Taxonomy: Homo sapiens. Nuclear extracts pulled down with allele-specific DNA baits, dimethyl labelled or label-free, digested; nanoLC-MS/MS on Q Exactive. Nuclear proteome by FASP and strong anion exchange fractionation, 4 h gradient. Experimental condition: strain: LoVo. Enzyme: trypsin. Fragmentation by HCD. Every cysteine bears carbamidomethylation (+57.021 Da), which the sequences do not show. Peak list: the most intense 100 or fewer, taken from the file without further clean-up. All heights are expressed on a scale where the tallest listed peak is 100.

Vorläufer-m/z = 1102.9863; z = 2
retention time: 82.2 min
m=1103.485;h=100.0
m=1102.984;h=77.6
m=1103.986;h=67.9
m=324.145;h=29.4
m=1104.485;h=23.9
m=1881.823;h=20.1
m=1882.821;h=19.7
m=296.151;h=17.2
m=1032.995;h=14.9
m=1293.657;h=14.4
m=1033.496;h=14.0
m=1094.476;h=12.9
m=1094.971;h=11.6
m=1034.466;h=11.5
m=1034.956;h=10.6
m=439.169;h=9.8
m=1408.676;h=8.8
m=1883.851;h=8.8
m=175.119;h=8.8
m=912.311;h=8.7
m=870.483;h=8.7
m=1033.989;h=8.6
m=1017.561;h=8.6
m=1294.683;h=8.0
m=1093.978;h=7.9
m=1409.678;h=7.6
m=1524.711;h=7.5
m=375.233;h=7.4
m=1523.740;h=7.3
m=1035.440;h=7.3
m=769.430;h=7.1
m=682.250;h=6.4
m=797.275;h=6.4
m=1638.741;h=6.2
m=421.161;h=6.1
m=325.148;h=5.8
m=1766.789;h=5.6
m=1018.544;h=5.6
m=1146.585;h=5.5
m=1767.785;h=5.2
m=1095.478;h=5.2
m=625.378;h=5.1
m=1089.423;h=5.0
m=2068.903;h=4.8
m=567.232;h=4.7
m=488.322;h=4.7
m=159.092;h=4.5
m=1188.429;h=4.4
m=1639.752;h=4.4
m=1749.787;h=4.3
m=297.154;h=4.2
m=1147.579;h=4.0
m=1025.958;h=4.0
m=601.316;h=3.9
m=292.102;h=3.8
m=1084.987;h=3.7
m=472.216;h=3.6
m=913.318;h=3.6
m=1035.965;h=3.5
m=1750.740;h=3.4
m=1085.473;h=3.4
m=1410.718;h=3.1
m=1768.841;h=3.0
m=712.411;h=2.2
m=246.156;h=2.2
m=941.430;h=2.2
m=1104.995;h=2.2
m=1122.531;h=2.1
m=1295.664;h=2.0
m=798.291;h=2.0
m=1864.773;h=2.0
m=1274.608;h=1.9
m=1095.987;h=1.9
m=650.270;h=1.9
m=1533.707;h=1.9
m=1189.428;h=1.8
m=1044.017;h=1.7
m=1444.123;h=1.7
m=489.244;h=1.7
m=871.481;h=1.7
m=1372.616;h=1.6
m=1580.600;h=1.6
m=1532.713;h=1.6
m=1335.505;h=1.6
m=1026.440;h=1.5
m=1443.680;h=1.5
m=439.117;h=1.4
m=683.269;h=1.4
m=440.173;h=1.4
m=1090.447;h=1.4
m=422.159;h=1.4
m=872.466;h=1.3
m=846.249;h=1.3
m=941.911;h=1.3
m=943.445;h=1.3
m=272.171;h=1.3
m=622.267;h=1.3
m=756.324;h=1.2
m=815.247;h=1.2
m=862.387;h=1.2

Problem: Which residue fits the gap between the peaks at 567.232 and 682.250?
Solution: Between the peaks lies a gap of 115.018, matching aspartate (D), for which the residue mass is 115.027.

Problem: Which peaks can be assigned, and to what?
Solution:
ion	m/z
y1 +R	175.12
y3 +TV	375.23
y4 +L	488.32
y5 +H	625.38
y6 +S	712.41
y7 +G	769.43
y8 +T	870.48
y9 +F	1017.56
y10 +E	1146.59
y11 +F	1293.66
y12 +D	1408.68
y13 +D	1523.74
y14 +D	1638.74
y15 +Q	1766.79
y16 +D	1881.82
y16++	941.43
y17++ +W	1034.47
b2 +HW	324.15
b3 +D	439.17
b4 +Q	567.23
b5 +D	682.25
b6 +D	797.28
b7 +D	912.31
b9 +FE	1188.43
b10 +F	1335.51
b13 +TGS	1580.60
y15-NH3	1749.79
y16-NH3	1864.77
y17-NH3++	1025.96
b3-H2O	421.16
a2	296.15
prec-H2O++	1093.98
prec-NH3++	1094.48
prec++	1102.98
immonium W	159.09
a2 isotope	297.15
b2 isotope	325.15
b3 isotope	440.17
y8 isotope	871.48
b7 isotope	913.32
prec-NH3++ isotope	1094.97
prec-NH3++ 2nd isotope	1095.48
prec-NH3++ 3rd isotope	1095.99
prec++ isotope	1103.49
prec++ 2nd isotope	1103.99
prec++ 3rd isotope	1104.49
y10 isotope	1147.58
b9 isotope	1189.43
y12 isotope	1409.68
y14 isotope	1639.75
y15 isotope	1767.79
y16 isotope	1882.82

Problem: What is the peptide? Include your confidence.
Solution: HWDQDDDFEFTGSHLTVR
Confidence: 99%

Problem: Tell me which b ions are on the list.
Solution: b2, b3, b4, b5, b6, b7, b9, b10 and b13.

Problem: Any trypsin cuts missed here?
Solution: It has none.